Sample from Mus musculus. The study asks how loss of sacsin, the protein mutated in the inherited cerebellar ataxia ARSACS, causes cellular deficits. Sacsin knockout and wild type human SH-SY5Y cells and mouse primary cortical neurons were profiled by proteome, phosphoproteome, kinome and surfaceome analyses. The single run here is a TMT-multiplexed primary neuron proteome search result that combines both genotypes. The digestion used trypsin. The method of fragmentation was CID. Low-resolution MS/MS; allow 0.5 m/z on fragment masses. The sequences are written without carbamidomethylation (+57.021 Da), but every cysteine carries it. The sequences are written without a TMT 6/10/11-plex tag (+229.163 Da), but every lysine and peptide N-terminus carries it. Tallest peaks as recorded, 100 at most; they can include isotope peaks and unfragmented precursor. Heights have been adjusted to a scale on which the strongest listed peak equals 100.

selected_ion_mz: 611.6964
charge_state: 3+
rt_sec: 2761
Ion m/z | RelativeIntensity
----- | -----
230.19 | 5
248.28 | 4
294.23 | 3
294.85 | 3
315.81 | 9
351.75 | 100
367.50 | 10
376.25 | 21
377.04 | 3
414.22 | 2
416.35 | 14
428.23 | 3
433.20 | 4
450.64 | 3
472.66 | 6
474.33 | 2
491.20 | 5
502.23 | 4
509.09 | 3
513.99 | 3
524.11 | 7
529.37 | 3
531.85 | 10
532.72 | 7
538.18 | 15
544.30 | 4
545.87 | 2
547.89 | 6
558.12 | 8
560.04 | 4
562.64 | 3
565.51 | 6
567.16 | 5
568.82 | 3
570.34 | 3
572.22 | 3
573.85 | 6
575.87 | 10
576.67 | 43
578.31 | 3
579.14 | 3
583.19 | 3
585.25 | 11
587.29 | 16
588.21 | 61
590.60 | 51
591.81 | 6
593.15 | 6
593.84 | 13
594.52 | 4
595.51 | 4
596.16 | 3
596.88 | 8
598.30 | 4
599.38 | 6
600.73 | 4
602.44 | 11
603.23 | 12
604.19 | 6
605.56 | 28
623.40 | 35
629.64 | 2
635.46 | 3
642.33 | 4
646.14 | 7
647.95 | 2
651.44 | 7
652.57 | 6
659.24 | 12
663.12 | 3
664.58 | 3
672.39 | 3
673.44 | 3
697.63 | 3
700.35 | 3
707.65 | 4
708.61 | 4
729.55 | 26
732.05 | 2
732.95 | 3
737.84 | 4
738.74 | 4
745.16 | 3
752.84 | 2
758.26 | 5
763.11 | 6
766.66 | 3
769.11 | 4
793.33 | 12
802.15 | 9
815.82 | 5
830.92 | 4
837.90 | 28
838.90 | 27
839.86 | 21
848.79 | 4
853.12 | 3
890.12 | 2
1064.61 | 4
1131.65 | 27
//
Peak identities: [(376.25, "y1"), (491.20, "y2"), (588.21, "y3"), (659.24, "y4"), (758.26, "y5"), (1131.65, "y8"), (587.29, "b1"), (351.75, "b2^2+"), (416.35, "b3^2+"), (538.18, "b5^2+"), (623.40, "b7^2+"), (729.55, "b9^2+"), (605.56, "parent-18^3+")]
Top hit: KN[+0.9840]EIMVAPDK
Confidence: very high
Alternative assignments: none
Calculated monoisotopic mass: 1832.0686 Da | Bond coverage: 8 of 9 | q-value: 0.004 | Residues whose order the peaks leave open: I4-M5